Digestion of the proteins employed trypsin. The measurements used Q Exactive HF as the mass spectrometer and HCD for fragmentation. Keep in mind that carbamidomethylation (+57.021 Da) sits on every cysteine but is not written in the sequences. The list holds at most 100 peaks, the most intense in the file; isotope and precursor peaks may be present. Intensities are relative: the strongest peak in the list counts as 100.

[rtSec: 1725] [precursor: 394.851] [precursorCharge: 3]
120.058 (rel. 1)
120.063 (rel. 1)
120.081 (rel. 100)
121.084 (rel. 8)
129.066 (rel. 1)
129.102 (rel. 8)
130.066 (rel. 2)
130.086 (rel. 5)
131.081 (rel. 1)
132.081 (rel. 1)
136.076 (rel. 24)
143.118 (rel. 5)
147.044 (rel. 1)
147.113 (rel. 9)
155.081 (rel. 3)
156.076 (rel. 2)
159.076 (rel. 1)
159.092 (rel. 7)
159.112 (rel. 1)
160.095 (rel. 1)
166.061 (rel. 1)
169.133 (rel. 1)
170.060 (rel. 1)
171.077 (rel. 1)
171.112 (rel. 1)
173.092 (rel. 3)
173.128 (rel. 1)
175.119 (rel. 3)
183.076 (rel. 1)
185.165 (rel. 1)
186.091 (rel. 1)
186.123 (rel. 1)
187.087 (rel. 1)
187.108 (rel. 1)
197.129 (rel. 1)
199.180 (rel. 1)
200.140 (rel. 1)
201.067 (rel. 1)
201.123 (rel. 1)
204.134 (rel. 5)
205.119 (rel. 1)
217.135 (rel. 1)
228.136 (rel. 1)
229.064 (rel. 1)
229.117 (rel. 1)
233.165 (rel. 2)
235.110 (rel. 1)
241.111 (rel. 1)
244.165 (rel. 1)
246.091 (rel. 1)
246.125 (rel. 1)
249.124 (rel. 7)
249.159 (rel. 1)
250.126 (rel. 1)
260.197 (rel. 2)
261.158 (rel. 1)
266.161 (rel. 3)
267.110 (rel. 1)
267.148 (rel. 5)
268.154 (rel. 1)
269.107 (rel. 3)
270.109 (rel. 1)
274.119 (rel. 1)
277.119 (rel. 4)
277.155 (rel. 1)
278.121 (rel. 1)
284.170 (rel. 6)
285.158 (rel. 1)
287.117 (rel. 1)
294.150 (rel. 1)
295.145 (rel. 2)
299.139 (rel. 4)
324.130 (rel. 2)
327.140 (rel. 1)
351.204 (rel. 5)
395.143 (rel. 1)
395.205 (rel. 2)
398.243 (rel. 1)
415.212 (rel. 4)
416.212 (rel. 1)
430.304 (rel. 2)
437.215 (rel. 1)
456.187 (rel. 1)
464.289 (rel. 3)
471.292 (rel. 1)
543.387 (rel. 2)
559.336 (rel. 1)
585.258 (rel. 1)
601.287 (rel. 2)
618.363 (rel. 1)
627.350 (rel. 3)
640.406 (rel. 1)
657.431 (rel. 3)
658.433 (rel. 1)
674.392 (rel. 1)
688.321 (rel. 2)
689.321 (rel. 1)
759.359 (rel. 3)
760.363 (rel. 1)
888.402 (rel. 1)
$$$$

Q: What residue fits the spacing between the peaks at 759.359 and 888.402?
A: The distance between the peaks is 129.043, which fits the residue mass of glutamate (E), 129.043.

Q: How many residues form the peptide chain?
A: 9 residues in total.

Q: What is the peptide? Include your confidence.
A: FFEASWMHK (99%)

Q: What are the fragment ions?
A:
* 120.081 = immonium F
* 121.084 = immonium F isotope
* 129.102 = y1-H2O
* 130.086 = y1-NH3
* 131.081 = int. AS-CO
* 147.113 = y1
* 159.076 = int. AS
* 159.092 = immonium W
* 160.095 = immonium W isotope
* 241.111 = int. MH-CO
* 246.125 = int. SW-CO
* 249.124 = int. FE-CO
* 250.126 = int. FE-CO isotope
* 266.161 = y2-H2O
* 267.148 = a2
* 268.154 = a2 isotope
* 269.107 = int. MH
* 270.109 = int. MH isotope
* 274.119 = int. SW
* 277.119 = int. FE
* 278.121 = int. FE isotope
* 284.170 = y2
* 295.145 = b2
* 415.212 = y3
* 416.212 = y3 isotope
* 601.287 = y4
* 688.321 = y5
* 689.321 = y5 isotope
* 759.359 = y6
* 760.363 = y6 isotope
* 888.402 = y7

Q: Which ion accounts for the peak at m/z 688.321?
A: The peak at m/z 688.321 is the ion y5, which here means the last 5 residues (SWMHK), charge 1+.

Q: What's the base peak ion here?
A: m/z 120.081: immonium F, the immonium ion of phenylalanine.

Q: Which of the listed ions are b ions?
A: b2.

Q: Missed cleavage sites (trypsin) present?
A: No missed sites.